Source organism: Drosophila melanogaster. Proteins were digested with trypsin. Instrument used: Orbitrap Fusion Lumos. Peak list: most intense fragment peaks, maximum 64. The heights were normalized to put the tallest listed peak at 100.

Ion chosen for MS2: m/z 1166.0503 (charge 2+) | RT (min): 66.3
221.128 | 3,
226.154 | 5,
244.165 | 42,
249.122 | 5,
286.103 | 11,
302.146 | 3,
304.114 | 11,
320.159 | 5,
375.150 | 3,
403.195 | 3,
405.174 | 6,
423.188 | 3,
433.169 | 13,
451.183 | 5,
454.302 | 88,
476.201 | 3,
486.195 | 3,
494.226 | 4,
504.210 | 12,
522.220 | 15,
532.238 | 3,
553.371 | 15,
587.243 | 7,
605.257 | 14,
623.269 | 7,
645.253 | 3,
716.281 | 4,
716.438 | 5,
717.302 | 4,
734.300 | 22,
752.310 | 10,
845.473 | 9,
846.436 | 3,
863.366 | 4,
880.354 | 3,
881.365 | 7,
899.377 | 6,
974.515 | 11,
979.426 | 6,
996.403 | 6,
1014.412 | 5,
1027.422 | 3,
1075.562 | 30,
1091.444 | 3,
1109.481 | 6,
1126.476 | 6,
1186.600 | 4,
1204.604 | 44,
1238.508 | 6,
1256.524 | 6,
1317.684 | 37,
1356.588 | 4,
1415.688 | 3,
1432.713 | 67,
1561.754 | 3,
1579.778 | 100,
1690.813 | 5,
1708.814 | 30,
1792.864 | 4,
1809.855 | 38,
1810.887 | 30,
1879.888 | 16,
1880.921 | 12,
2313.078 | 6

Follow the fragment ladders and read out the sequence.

The precursor has m/z 1166.0503 and charge 2+, which gives a neutral mass of 2330.086 Da.

Reading from the C-terminal end, the y series starts at water plus a proton (19.018):
y2 244.165: +225.147 = possibly K + P
y4 454.302: +210.137 = possibly L/I + P
y5 553.371: +99.069 = V
y6 716.438: +163.067 = Y
y7 845.473: +129.035 = E
y8 974.515: +129.042 = E
y9 1075.562: +101.047 = T
y10 1204.604: +129.042 = E
y11 1317.684: +113.080 = L/I
y12 1432.713: +115.029 = D
y13 1579.778: +147.065 = F
y14 1708.814: +129.036 = E
y15 1809.855: +101.041 = T
Remaining mass between the last y ion and MH+: 521.24 = a gap, not read here

b-ion ladder, read starting at the N-terminus, from a single proton (1.007):
b ion 304.114: +303.107 = a gap, not read here
b ion 451.183: +147.069 = F
b ion 522.220: +71.037 = A
b ion 623.269: +101.049 = T
b ion 752.310: +129.041 = E
b ion 899.377: +147.067 = F
b ion 1014.412: +115.035 = D
b ion 1256.524: +242.112 = possibly E + L/I, or N + Q

Result: <303.107>FATEFDLETEEYV<210.137><225.147>, incomplete where a mass is shown. Mass does not tell L from I, so L stands for either.

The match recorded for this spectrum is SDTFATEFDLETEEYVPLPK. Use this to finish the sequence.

The gap of 303.107 is SDT, calculated 303.107.
The gap of 210.137 is PL, calculated 210.137.
The gap of 225.147 is PK, calculated 225.148.
Calculated mass 2330.084 Da; observed 2330.086 Da.

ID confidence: almost certain
Fragment ions:
* 244.165 = y2
* 454.302 = y4
* 553.371 = y5
* 716.438 = y6
* 845.473 = y7
* 974.515 = y8
* 1075.562 = y9
* 1204.604 = y10
* 1317.684 = y11
* 1432.713 = y12
* 1579.778 = y13
* 1708.814 = y14
* 1809.855 = y15
* 1880.921 = y16
* 304.114 = b3
* 451.183 = b4
* 522.220 = b5
* 623.269 = b6
* 752.310 = b7
* 899.377 = b8
* 1014.412 = b9
* 1256.524 = b11
* 226.154 = y2-H2O
* 1186.600 = y10-H2O
* 1415.688 = y12-NH3
* 1561.754 = y13-H2O
* 1690.813 = y14-H2O
* 1792.864 = y15-NH3
* 286.103 = b3-H2O
* 433.169 = b4-H2O
* 504.210 = b5-H2O
* 605.257 = b6-H2O
* 734.300 = b7-H2O
* 881.365 = b8-H2O
* 996.403 = b9-H2O
* 1109.481 = b10-H2O
* 1238.508 = b11-H2O
* 423.188 = a4
* 494.226 = a5
* 221.128 = TF-CO internal
* 249.122 = TF internal
* 320.159 = TFA internal